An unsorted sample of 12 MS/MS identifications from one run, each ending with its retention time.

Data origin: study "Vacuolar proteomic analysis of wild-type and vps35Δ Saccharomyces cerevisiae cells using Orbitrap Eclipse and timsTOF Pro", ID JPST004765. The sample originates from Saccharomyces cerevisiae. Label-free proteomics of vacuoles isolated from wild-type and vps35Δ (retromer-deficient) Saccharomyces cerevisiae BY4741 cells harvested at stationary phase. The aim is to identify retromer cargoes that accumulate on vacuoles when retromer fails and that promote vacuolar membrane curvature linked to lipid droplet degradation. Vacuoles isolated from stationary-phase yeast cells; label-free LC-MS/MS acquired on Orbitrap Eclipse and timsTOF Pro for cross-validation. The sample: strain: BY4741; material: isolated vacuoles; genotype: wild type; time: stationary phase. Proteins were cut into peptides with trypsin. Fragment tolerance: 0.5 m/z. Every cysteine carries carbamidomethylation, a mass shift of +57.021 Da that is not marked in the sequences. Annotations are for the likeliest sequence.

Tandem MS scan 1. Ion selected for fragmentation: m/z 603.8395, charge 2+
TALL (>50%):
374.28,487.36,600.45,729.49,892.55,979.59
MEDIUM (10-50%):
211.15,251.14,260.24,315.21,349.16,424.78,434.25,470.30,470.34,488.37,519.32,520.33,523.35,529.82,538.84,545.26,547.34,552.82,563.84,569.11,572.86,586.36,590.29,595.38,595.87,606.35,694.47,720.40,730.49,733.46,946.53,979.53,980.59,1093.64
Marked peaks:
260.24  y2 +LK
374.28  y3 +N
487.36  y4 +I
600.45  y5 +L
729.49  y6 +E
892.55  y7 +Y
979.59  y8 +S
1093.64  y9 +N
547.34  y9²⁺
315.21  b3 +LNS
720.40  b6 +YEL
470.30  y4-NH3
211.15  b2-NH3
590.29  b5-NH3
488.37  y4+i
730.49  y6+i
980.59  y8+i
Peptide call: LNSYELINLK (high)
Eluted at 18.2 min

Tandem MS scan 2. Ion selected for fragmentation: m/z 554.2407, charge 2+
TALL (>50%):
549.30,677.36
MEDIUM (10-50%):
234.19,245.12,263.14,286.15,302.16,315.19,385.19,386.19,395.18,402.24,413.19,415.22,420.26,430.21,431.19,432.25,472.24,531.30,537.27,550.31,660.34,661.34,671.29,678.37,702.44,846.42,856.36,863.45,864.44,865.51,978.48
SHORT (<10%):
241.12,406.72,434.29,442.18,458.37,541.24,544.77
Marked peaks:
234.19  y2 +SK
420.26  y3 +W
549.30  y4 +E
677.36  y5 +Q
863.45  y6 +W
432.25  y6²⁺
978.48  y7 +D
245.12  b2 +ED
431.19  b3 +W
402.24  y3-H2O
413.19  b3-H2O
541.24  b4-H2O
671.29  b5-NH3
856.36  b6-H2O
531.30  y4-H2O or a4
660.34  y5-NH3 or a5
846.42  y6-NH3 or a6
550.31  y4+i
678.37  y5+i
864.44  y6+i
Peptide call: EDWQEWSK (high)
Eluted at 13.8 min

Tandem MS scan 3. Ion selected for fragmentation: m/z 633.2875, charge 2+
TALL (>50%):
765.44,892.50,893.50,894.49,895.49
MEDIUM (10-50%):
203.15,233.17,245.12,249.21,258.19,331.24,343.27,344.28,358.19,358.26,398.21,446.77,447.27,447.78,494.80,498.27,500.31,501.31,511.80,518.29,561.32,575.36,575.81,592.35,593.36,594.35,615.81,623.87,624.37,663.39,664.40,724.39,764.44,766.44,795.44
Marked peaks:
331.24  y3 +SPK
575.36  y5 +PF
795.44  y7 +YG
398.21  y7²⁺
892.50  y8 +P
446.77  y8²⁺
575.81  y10²⁺ +EE
245.12  b2 +DE
623.87  parent-H2O²⁺
893.50  y8+i
Peptide call: DEEPYGPFSPK (high)
Eluted at 15.0 min

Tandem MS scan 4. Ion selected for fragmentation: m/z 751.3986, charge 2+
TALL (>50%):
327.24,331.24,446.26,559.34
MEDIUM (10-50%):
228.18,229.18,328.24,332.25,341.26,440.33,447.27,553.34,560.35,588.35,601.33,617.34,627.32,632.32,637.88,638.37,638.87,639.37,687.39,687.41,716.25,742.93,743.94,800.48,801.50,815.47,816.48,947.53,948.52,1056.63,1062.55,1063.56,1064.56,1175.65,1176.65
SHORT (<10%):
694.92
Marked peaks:
331.24  y3 +PSK
446.26  y4 +D
559.34  y5 +L
687.41  y6 +Q
800.48  y7 +I
947.53  y8 +M[Oxidation]
1062.55  y9 +D
1175.65  y10 +L
588.35  y10²⁺
637.88  y11²⁺ +V
228.18  b2 +NL
327.24  b3 +V
440.33  b4 +L
815.47  b7 +DM[Oxidation]I
1056.63  b9 +QL
447.27  y4+i
560.35  y5+i
801.50  y7+i
1063.56  y9+i
1176.65  y10+i
Peptide call: NLVLDM[Oxidation]IQLDPSK (high)
Eluted at 19.8 min

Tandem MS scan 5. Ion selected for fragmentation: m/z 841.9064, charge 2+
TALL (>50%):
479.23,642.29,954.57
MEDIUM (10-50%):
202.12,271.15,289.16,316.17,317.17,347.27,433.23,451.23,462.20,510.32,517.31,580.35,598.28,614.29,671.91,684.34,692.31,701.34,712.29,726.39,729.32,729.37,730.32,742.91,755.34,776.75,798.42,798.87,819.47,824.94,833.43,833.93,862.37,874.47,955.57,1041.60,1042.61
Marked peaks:
347.27  y3 +ISK
510.32  y4 +Y
954.57  y8
1041.60  y9 +S
684.34  y11²⁺ +YY
202.12  b2 +SN
316.17  b3 +N
479.23  b4 +Y
642.29  b5 +Y
729.37  b6 +S
726.39  y6-H2O
462.20  b4-NH3
712.29  b6-NH3
451.23  a4
614.29  a5
701.34  a6
798.42  y13²⁺ or a7
955.57  y8+i
Peptide call: SNNYYSPLAYYISK (high)
Eluted at 20.2 min

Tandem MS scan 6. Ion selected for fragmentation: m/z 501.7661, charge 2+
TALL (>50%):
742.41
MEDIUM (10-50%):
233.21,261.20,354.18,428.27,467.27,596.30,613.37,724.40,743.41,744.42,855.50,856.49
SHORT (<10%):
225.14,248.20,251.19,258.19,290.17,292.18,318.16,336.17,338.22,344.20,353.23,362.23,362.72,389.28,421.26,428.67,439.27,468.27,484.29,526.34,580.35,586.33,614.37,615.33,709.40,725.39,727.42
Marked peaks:
389.28  y3 +LEK
526.34  y4 +H
613.37  y5 +S
742.41  y6 +E
855.50  y7 +L
428.27  y7²⁺
261.20  b2 +FL
614.37  b5 +ESH
727.42  b6 +L
856.49  b7 +E
258.19  y2-H2O
724.40  y6-H2O
709.40  b6-H2O
233.21  a2
362.23  a3
586.33  a5
596.30  b5-H2O or y5-NH3
615.33  b5+i
743.41  y6+i
Peptide call: FLESHLEK (high)
Eluted at 10.4 min

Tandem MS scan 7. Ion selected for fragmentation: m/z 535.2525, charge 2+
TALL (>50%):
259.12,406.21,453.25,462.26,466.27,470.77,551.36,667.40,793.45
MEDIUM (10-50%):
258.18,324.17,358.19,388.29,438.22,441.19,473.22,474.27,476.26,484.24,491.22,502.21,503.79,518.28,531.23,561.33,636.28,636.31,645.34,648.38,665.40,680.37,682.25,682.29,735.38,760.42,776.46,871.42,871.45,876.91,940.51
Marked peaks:
388.29  y3 +LQK
551.36  y4 +Y
665.40  y5 +N
793.45  y6 +Q
940.51  y7 +M[Oxidation]
470.77  y7²⁺
682.29  b5
648.38  y5-NH3
776.46  y6-NH3
259.12  b2-H2O
Peptide call: EM[Oxidation]QNYLQK (high)
Eluted at 8.4 min

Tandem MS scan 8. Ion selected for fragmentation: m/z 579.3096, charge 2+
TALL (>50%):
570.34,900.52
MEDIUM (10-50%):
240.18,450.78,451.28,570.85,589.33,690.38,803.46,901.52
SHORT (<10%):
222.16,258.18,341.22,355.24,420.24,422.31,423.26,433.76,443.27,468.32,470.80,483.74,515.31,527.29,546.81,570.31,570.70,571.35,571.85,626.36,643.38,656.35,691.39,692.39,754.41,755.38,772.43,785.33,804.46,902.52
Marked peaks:
589.33  y5
690.38  y6 +T
803.46  y7 +L
900.52  y8 +P
450.78  y8²⁺
355.24  b3 +EKP
468.32  b4 +L
626.36  b6 +TG
755.38  b7 +E
515.31  y4-NH3
240.18  b2-H2O
451.28  b4-NH3
570.34  parent-H2O²⁺
691.39  y6+i
901.52  y8+i
Peptide call: EKPLTGEQQK (high)
Eluted at 1.7 min

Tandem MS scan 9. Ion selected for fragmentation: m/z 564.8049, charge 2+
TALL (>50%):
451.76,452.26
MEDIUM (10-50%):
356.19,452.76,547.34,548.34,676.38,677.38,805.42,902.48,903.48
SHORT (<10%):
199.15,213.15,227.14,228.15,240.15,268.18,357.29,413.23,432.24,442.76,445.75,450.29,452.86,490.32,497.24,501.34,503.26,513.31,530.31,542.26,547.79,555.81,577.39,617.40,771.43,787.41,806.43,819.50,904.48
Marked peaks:
450.29  y3 +FQR
547.34  y4 +P
676.38  y5 +E
805.42  y6 +E
902.48  y7 +P
451.76  y7²⁺
227.14  b2 +LL
432.24  y3-H2O
530.31  y4-NH3
787.41  y6-H2O
442.76  y7-H2O²⁺
199.15  a2
555.81  parent-H2O²⁺
677.38  y5+i
806.43  y6+i
903.48  y7+i
Peptide call: LLPEEPFQR (high)
Eluted at 15.8 min

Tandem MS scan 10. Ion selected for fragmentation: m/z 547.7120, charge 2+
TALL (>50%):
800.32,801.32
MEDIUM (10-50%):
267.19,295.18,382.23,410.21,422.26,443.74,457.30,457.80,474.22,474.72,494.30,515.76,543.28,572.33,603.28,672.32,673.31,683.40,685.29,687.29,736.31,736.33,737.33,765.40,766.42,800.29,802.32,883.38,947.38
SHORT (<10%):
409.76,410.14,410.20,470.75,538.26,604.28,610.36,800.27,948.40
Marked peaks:
538.26  y4
685.29  y5 +M[Oxidation]
800.32  y6 +D
947.38  y7 +F
474.22  y7²⁺
295.18  b2 +FF
410.21  b3 +D
267.19  a2
382.23  a3
801.32  y6+i
Peptide call: FFDM[Oxidation]M[Oxidation]DEK (high)
Eluted at 11.0 min

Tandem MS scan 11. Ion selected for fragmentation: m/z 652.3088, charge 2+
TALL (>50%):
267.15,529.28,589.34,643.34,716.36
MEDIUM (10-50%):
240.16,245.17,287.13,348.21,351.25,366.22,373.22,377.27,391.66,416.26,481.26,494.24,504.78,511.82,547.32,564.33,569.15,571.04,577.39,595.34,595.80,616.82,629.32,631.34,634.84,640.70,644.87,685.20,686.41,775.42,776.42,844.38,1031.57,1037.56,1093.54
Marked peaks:
377.27  y3 +MVK
589.34  y5 +PD
775.42  y6 +W
1037.56  y8 +VY
267.15  b2 +HE
366.22  b3 +V
529.28  b4 +Y
348.21  b3-H2O
643.34  parent-H2O²⁺
Peptide call: HEVYWPDMVK (high)
Eluted at 16.2 min

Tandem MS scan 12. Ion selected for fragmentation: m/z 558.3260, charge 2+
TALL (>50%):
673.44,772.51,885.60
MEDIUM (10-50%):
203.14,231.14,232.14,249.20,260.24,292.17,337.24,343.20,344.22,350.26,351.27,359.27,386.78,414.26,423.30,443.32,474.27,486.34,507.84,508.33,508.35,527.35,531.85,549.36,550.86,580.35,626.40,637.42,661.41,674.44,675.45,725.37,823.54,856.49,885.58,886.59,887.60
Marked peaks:
260.24  y2 +LK
423.30  y3 +Y
673.44  y5 +HL
337.24  y5²⁺
772.51  y6 +V
386.78  y6²⁺
885.60  y7 +L
507.84  y8²⁺ +E
231.14  b2 +TE
344.22  b3 +L
443.32  b4 +V
580.35  b5 +H
856.49  b7 +LY
203.14  a2
549.36  parent-H2O²⁺
674.44  y5+i
886.59  y7+i
Peptide call: TELVHLYLK (high)
Eluted at 16.4 min